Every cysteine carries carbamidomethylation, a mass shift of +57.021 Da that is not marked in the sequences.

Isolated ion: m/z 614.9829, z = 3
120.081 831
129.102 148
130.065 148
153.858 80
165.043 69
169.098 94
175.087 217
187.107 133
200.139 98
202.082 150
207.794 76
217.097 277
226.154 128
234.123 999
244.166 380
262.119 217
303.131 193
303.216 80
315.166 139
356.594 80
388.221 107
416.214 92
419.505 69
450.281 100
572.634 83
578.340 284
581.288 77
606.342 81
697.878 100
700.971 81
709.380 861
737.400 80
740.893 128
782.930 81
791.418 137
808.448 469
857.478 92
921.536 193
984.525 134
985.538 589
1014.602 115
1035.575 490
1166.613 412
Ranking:
1. NFTSNLMNLVMQFRK, 0.99
PTMs: none | Chemical formula: C81H131N23O22S2 | Theoretical neutral mass: 1841.9280 Da | Precursor error: -0.6 ppm | Explained intensity: 63% | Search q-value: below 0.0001 | Species: Trichoplusia ni | Observed mass: 1841.927 Da | Order not fixed by the main ion series: N1-F2, S4-L6, R14-K15
Peak annotations:
  120.081 imm. F
  129.102 y1-H2O
  202.082 int SN
  234.123 a2
  262.119 b2
  303.131 int TSN
  303.216 y2
  315.166 int SNL
  416.214 int TSNL
  450.281 y3
  578.340 y4
  709.380 y5
  740.893 y12++
  791.418 y13++
  808.448 y6
  921.536 y7
  1035.575 y8
  1166.613 y9

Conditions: In terms of species, the sample is from Trichoplusia ni. The sample: strain: High Five cells; material: purified recombinant human UBR4/KCMF1/CALM1 complex with copurified insect proteins; extract: HisTrap affinity and size-exclusion purification. Digestion was done with trypsin. Spectra were acquired by HCD fragmentation; the instrument was Orbitrap Exploris 480.